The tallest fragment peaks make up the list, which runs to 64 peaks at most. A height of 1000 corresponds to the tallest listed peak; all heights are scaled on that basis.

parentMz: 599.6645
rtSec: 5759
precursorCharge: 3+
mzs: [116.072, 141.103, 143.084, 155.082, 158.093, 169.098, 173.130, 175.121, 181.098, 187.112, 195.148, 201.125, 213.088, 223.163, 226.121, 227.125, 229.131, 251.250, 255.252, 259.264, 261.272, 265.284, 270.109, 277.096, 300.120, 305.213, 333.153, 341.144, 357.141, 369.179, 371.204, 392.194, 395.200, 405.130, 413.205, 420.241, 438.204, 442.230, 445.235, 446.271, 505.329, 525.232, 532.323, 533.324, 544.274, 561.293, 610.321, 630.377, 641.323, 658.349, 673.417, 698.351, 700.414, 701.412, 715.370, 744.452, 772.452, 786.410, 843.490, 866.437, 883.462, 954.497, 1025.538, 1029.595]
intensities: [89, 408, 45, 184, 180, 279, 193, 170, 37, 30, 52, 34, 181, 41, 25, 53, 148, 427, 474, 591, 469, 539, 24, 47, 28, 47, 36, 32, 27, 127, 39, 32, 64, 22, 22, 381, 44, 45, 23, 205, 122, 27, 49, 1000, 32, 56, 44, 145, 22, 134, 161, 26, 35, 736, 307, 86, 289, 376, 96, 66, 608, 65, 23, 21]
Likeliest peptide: (+304.21)-DLPAAAAPAGPDSLAR
Estimated probability: 0.99
Chemical formula: C72[13C]7H130N20[15N]2O25 | Cleavages seen: 13 of 15 | Protein's organism: Cricetulus griseus | Observed mass: 1795.972 Da | Order not fixed by the main ion series: S13-A15
Peak labels:
ion	m/z
int. PA-CO	141.103
int. GP	155.082
y1-NH3	158.093
int. PA	169.098
int. SL-CO	173.130
y1	175.121
int. SL	201.125
int. PD	213.088
y2-NH3	229.131
int. GPD	270.109
int. PDS	300.120
intact tag	305.213
int. AGPD	341.144
int. GPDS	357.141
int. PDSL	413.205
b1	420.241
y9^2+	442.230
y4	446.271
a2	505.329
int. PAGPDS	525.232
b2	533.324
y5-NH3	544.274
y5	561.293
b3	630.377
y6-NH3	641.323
y6	658.349
a4	673.417
y7-NH3	698.351
b4	701.412
y7	715.370
a5	744.452
b5	772.452
y8	786.410
b6	843.490
y9-NH3	866.437
y9	883.462
y10	954.497
y11	1025.538

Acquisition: Sample source (organism): Cricetulus griseus. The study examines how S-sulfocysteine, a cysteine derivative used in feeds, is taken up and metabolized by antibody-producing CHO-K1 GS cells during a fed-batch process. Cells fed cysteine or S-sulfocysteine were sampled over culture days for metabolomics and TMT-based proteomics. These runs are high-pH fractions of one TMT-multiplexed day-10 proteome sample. Recorded for this sample: run type: fraction series; strain: CHO-K1 GS; material: cells; extract: tryptic peptides, high pH reversed-phase fraction; fraction: fraction 2. Peptides were generated by digestion with trypsin. Source instrument: timsTOF Pro.